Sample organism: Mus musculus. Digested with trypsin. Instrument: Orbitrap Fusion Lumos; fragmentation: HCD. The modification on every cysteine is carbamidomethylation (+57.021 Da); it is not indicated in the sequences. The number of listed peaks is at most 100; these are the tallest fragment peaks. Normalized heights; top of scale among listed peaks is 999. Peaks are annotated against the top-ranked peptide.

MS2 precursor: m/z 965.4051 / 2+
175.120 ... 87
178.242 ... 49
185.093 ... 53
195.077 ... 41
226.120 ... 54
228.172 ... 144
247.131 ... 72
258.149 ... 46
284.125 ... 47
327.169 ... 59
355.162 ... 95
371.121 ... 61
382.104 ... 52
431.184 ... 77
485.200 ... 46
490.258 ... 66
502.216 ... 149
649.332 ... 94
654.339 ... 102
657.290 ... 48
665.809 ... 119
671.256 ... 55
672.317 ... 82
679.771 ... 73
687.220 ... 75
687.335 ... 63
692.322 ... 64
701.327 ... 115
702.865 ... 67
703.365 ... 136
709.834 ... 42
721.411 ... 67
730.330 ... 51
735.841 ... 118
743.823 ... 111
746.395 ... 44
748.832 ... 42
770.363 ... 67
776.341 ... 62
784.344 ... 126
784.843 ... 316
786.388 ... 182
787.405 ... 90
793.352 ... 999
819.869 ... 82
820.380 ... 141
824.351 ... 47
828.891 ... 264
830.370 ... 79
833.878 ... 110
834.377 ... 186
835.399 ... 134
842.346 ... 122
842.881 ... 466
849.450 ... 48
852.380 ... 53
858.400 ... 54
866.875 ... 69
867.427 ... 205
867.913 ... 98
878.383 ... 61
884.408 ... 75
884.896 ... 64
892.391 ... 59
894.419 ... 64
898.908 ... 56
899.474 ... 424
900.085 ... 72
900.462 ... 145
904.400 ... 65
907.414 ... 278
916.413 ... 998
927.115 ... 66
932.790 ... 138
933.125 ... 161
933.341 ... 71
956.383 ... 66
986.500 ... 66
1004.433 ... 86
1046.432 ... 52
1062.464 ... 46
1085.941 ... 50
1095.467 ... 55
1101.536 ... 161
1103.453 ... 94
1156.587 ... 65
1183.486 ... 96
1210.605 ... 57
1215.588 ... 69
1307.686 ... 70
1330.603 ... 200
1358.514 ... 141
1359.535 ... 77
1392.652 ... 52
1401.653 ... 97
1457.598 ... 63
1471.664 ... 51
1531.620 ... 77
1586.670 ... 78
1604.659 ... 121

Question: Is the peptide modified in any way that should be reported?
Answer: Yep: phosphorylation on S14.

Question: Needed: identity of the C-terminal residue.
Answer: E, glutamate.

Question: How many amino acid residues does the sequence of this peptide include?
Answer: Its length is 17 residues.

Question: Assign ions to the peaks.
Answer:
mz,ion
247.131,y2
228.172,b2
649.332,b6
786.388,b7
899.474,b8
986.500,b9
1101.536,b10
1215.588,b11
1330.603,b12
665.809,b12 2+
1401.653,b13
701.327,b13 2+
842.346,b15 2+
431.184,y4-H3PO4
502.216,y5-H3PO4
933.341,y9-H3PO4
1046.432,y10-H3PO4
1183.486,y11-H3PO4
1604.659,y15-H3PO4
866.875,y16-H3PO4 2+
657.290,b12-NH3 2+
692.322,b13-H2O 2+
735.841,b14-H3PO4 2+
793.352,b15-H3PO4 2+
842.881,b16-H3PO4 2+
916.413,p-H3PO4 2+
956.383,p-H2O 2+
382.104,int S(ph)DV

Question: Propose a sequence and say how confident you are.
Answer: VKGSNYHLSDNDAS(ph)DVE
Reliability: 99%

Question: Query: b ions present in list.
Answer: b2, b6, b7, b8, b9, b10, b11, b12, b13 and b15.

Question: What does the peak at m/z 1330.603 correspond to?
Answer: m/z 1330.603: b12, the first 12 residues (VKGSNYHLSDND), charge 1+.